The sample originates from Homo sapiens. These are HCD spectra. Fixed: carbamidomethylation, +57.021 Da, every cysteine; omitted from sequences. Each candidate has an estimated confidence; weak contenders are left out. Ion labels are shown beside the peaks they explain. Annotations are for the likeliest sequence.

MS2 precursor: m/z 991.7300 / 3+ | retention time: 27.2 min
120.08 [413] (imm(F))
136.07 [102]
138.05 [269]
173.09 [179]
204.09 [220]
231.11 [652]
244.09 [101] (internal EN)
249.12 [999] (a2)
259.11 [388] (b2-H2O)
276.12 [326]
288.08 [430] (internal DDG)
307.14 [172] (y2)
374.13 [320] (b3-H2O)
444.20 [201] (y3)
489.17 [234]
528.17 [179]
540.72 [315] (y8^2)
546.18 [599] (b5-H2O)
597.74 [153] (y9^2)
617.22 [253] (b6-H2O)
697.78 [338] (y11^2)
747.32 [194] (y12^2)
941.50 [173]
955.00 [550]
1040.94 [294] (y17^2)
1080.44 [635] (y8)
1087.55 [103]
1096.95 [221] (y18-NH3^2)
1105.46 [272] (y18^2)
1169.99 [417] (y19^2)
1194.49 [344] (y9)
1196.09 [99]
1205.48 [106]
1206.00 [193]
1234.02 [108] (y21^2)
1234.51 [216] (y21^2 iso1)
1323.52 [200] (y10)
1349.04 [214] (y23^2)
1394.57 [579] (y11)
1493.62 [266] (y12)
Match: EFDDGAEETEEEVVAENPCQNHHCK
Estimated probability: 90%
Modifications: only the fixed ones
Chemical formula: C120H177N35O50S2
Monoisotopic mass: 2972.1825 Da
Error: -4.8 ppm
Explained intensity: 72%
Bond coverage: 12 of 24
Observed mass: 2972.168 Da
Residues the ladder does not order: E1-F2, G5-A6, T9-V13, P18-H22, C24-K25